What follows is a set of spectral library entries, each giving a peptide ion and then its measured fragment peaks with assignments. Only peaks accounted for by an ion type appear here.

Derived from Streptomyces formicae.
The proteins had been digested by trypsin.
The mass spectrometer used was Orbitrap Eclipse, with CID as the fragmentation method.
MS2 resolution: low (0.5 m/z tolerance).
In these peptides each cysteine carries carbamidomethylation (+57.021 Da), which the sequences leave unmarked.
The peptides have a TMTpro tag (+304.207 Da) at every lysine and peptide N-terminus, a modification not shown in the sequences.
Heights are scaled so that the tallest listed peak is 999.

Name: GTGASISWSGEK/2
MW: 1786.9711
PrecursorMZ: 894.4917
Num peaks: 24
362.17 84 b1
451.29 297 y1
580.29 83 y2
591.33 245 b4
637.36 356 y3
660.38 89 b5-H2O
678.34 339 b5
724.43 540 y4
773.34 222 b6-H2O
791.42 519 b6
792.41 86 b6 13C
878.54 284 b7
885.49 619 p-H2O^2
910.44 247 y5
997.45 999 y6
998.42 108 y6 13C
1046.52 206 b8-H2O
1064.57 188 b8
1110.55 243 y7
1151.62 325 b9
1197.65 330 y8
1325.64 261 y10
1337.64 594 b11
1426.76 138 y11
How sure: 99%

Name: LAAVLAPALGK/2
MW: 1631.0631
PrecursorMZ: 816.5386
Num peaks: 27
390.30 31 a1
418.33 139 b1
451.33 47 y1
489.36 106 b2
508.33 152 y2
560.37 215 b3
621.46 77 y3
659.46 404 b4
660.42 42 b4 13C
692.43 24 y4
772.58 448 b5
773.61 37 b5 13C
789.54 999 y5
790.50 78 y5 13C
807.58 41 p-H2O^2
843.61 743 b6
844.62 89 b6 13C
860.58 321 y6
861.57 28 y6 13C
973.69 355 y7
974.67 40 y7 13C
1011.67 47 b8
1072.73 138 y8
1124.74 84 b9
1143.79 129 y9
1181.79 27 b10
1214.82 218 y10
How sure: 99%

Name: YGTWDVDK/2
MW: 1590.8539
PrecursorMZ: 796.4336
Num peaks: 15
440.20 127 a1
451.26 708 y1
468.24 248 b1
566.34 127 y2
626.35 283 b3
665.48 457 y3
780.39 286 y4
787.36 451 p-H2O^2
812.24 107 b4
927.41 747 b5
966.49 242 y5
1026.43 247 b6
1124.56 577 y7
1141.50 999 b7
1142.50 190 b7 13C
How sure: 99%

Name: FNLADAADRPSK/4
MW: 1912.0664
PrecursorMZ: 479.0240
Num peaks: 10
375.74 564 b4^2
451.44 59 y1
468.69 156 b6^2
489.29 281 y6^2
504.20 81 b7^2
524.78 197 y7^2
566.35 130 b2
582.35 999 y8^2
617.87 158 y9^2
679.43 172 b3
How sure: 99%